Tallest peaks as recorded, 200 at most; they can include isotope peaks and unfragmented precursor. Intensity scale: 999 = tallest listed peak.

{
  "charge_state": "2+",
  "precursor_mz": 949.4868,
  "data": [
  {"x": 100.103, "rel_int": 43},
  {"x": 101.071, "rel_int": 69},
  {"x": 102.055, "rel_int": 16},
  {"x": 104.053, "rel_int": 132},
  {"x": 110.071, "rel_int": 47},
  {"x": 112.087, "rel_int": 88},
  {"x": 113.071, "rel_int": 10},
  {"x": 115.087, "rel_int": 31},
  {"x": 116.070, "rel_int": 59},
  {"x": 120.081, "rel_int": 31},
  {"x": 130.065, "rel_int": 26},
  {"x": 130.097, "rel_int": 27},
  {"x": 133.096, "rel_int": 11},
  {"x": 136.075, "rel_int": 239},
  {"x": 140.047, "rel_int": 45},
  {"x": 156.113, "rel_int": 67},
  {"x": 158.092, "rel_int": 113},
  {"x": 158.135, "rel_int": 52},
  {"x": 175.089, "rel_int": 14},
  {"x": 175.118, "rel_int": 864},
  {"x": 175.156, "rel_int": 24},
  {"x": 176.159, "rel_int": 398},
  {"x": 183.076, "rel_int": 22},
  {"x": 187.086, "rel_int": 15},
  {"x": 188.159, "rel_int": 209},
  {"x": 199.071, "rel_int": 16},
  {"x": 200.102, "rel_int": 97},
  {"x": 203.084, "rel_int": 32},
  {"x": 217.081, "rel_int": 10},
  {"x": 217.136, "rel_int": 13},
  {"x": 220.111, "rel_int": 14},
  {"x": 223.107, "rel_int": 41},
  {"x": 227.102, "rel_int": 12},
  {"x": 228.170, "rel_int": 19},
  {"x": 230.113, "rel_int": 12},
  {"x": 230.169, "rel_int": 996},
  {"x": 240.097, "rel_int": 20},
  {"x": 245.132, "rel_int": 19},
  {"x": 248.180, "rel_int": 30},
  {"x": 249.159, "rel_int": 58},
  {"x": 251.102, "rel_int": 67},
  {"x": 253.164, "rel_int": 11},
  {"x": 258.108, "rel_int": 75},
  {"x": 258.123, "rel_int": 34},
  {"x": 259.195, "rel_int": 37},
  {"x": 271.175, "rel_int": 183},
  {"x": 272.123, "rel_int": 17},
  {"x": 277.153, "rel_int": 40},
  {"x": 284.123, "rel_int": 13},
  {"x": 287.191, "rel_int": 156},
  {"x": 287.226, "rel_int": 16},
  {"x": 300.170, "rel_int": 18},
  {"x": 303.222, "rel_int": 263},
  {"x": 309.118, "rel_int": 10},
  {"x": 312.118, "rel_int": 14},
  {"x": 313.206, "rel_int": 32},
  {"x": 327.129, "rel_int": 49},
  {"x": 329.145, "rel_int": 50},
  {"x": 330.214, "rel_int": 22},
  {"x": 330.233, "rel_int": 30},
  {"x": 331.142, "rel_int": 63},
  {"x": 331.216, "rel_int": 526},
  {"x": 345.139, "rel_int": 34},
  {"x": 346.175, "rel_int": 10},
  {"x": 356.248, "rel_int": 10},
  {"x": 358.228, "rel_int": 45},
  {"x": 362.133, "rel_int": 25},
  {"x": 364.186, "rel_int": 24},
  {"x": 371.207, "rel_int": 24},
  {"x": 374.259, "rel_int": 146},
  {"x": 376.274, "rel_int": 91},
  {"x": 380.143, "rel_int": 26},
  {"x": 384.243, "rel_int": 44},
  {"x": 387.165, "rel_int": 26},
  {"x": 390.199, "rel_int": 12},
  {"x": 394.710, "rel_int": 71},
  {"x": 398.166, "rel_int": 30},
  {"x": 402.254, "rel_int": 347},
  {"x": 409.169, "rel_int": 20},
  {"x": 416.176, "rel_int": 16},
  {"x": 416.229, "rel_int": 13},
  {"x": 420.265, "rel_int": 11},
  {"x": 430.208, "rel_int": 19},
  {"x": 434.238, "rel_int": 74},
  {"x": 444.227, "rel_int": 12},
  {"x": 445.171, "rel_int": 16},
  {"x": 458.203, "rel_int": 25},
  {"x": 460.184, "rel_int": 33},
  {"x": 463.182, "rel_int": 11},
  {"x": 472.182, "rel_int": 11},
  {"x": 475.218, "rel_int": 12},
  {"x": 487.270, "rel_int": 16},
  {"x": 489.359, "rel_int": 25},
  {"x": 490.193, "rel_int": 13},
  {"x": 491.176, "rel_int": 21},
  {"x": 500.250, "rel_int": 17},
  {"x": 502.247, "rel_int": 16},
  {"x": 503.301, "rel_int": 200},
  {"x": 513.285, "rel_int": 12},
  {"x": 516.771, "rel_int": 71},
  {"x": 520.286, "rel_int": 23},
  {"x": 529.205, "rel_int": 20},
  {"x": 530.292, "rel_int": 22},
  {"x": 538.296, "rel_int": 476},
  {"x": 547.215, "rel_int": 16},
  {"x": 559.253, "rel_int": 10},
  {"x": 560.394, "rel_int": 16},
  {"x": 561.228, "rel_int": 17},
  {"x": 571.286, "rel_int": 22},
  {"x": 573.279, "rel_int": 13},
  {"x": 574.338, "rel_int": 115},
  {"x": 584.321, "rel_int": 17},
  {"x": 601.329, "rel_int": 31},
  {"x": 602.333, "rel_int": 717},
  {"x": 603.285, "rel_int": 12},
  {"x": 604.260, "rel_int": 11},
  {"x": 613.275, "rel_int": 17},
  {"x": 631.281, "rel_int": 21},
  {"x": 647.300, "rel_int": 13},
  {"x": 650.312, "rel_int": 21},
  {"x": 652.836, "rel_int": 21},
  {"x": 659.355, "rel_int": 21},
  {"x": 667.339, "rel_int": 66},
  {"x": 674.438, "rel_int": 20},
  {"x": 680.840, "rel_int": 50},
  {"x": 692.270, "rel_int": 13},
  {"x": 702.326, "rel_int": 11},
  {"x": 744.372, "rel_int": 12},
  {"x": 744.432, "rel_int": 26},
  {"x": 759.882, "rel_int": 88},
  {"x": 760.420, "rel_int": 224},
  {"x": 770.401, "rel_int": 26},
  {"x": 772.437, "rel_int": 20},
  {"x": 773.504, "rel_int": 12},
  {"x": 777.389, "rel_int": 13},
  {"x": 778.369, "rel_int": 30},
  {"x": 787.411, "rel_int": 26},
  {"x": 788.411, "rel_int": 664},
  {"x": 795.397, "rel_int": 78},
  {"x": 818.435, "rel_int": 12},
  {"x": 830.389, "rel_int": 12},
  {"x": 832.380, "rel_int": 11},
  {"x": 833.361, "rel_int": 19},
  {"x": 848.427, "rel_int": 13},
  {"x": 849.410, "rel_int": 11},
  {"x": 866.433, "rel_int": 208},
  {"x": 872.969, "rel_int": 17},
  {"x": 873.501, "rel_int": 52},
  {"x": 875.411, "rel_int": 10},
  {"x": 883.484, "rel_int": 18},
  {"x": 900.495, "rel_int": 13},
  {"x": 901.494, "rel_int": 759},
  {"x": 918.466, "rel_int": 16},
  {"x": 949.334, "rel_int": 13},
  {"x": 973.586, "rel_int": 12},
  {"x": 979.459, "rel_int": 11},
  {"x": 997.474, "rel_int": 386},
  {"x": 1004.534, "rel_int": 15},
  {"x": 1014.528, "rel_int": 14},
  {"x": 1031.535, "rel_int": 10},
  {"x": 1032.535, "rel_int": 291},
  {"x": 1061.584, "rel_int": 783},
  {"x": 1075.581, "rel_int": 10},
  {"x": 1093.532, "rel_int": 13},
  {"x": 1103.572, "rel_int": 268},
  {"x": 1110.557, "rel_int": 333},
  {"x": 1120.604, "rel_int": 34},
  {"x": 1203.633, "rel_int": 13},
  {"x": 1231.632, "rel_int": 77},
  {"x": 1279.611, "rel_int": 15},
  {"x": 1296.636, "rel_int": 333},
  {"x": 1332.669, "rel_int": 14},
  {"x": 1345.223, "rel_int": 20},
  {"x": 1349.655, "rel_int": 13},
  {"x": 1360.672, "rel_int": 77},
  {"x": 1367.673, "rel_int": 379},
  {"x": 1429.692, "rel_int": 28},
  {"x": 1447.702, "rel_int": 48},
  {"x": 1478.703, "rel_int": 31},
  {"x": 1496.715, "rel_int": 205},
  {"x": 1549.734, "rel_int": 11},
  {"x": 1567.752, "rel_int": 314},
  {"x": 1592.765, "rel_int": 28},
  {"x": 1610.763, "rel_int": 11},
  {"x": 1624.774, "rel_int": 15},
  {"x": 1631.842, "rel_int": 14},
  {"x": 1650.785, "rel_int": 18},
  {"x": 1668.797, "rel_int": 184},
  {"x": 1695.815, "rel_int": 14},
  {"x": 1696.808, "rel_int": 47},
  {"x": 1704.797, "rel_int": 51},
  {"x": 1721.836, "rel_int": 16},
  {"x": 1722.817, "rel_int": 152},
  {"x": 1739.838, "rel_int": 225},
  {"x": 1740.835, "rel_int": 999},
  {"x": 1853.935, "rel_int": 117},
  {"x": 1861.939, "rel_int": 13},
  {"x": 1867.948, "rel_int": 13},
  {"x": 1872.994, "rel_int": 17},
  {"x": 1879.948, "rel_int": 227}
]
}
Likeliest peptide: (tmt)-TAEAWIMAQESYLR - 99%
Modifications: a TMT 6/10/11-plex tag on the N-terminus | Elemental formula: C82[13C]4H133N20[15N]O25S | Monoisotopic mass: 1896.9607 Da | Share of listed intensity explained: 67% | Backbone bonds with an ion: 13 of 13 | Source protein: Spectrin beta chain (NEMVEDRAFT_v1g165235, A7S1C0) | Measured neutral mass: 1896.959 Da | Termini: one end was not made by the enzyme | Stretches of unproven order: none
Explained peaks: 101.07 immonium Q, 102.06 immonium E, 104.05 immonium M, 112.09 immonium R-NH3, 136.08 immonium Y, 158.09 y(1)-NH3, 175.09 internal MA-CO, 175.12 y(1), 199.07 internal ES-H2O, 200.10 internal AQ, 203.08 internal MA, 217.08 internal ES, 217.14 internal IM-CO, 223.11 internal SY-CO, 230.11 internal QE-CO, 230.17 tag ion, 240.10 internal QE-H2O, 245.13 internal IM, 249.16 internal YL-CO, 251.10 internal SY, 258.11 internal QE, 258.12 internal AW, 271.18 y(2)-NH3, 272.12 internal AEA, 277.15 internal YL, 300.17 internal WI, 303.22 a(1), 327.13 internal QES-H2O, 329.15 internal AQE, 331.14 internal MAQ, 331.22 b(1), 345.14 internal QES, 346.18 internal SYL-H2O, 362.13 internal ESY-H2O, 364.19 internal SYL, 371.21 internal AWI, 374.26 a(2), 380.14 internal ESY, 384.24 b(2)-H2O, 387.17 internal EAW, 402.25 b(2), 416.18 internal AQES, 434.24 y(3)-NH3, 444.23 internal IMAQ, 458.20 internal AEAW, 460.18 internal MAQE, 500.25 internal EAWI, 502.25 internal AWIM, 503.30 a(3), 513.29 b(3)-H2O, 520.29 y(4)-H2O, 538.30 y(4), 574.34 a(4), 584.32 b(4)-H2O, 602.33 b(4), 650.31 y(5)-NH3, 667.34 y(5), 760.42 a(5), 770.40 b(5)-H2O, 777.39 y(6)-H2O, 778.37 y(6)-NH3, 788.41 b(5), 795.40 y(6), 848.43 y(7)-H2O, 849.41 y(7)-NH3, 866.43 y(7), 873.50 a(6), 883.48 b(6)-H2O, 901.49 b(6), 979.46 y(8)-H2O, 997.47 y(8), 1004.53 a(7), 1014.53 b(7)-H2O, 1032.54 b(7), 1075.58 a(8), 1093.53 y(9)-NH3, 1103.57 b(8), 1110.56 y(9), 1203.63 a(9), 1231.63 b(9), 1279.61 y(10)-NH3, 1296.64 y(10), 1332.67 a(10), 1349.66 y(11)-H2O, 1360.67 b(10), 1367.67 y(11), 1429.69 b(11)-H2O, 1447.70 b(11), 1478.70 y(12)-H2O, 1496.72 y(12), 1549.73 y(13)-H2O, 1567.75 y(13), 1592.77 b(12)-H2O, 1610.76 b(12)

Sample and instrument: Organism of origin: Nematostella vectensis. Sample conditions: material: decellularized mesoglea (extracellular matrix). enzyme=trypsin. Acquisition was done on Q Exactive.